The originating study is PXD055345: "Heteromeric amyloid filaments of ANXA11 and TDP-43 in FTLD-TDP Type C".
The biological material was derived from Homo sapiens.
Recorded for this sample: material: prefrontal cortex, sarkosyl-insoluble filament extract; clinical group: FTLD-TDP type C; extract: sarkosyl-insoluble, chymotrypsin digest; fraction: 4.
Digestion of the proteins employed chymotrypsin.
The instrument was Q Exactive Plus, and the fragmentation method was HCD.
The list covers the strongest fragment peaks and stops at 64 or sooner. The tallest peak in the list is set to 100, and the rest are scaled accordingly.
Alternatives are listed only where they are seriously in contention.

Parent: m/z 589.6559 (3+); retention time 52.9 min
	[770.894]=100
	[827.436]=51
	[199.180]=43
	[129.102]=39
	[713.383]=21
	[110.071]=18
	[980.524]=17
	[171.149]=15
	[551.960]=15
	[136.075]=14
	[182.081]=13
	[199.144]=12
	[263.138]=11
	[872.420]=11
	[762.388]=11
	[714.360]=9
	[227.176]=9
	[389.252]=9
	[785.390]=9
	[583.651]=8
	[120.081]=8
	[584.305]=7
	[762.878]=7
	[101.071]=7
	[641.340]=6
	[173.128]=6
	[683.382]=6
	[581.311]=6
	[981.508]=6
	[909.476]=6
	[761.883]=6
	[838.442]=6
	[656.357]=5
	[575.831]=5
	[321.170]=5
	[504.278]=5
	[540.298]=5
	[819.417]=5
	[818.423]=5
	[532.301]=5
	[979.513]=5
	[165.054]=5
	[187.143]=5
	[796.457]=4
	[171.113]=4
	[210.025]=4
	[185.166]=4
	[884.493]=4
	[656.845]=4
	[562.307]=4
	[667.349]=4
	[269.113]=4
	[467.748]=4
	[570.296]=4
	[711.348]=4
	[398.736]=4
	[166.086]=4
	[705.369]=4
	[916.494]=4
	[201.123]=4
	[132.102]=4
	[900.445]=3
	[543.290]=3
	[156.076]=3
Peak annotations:
110.071,imm(H)
132.102,y1
199.180,a2
227.176,b2
321.170,y5^2
389.252,y3
398.736,b7^2
504.278,y4
551.960,y15^3
583.651,precursor-18^3
641.340,y5
656.357,y12^2
683.382,b6
711.348,y6-17
713.383,y13^2
761.883,y14-18^2
762.388,y14-17^2
770.894,y14^2
785.390,y7
796.457,b7
818.423,b15^2
827.436,y15^2
872.420,y8
Interpretation: LLDNARIVSGSHDRTL [0.99]
Modified residues: none; Precursor mass error: +1.3 ppm; Explained intensity: 56%; Bond coverage: 12 of 15; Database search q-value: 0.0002; From protein: Autophagy-related protein 16-1 (ATG16L1, Q676U5); Species: Homo sapiens; Observed mass: 1765.946 Da; Residues the ladder does not order: A5-R6, G10-S11, R14-T15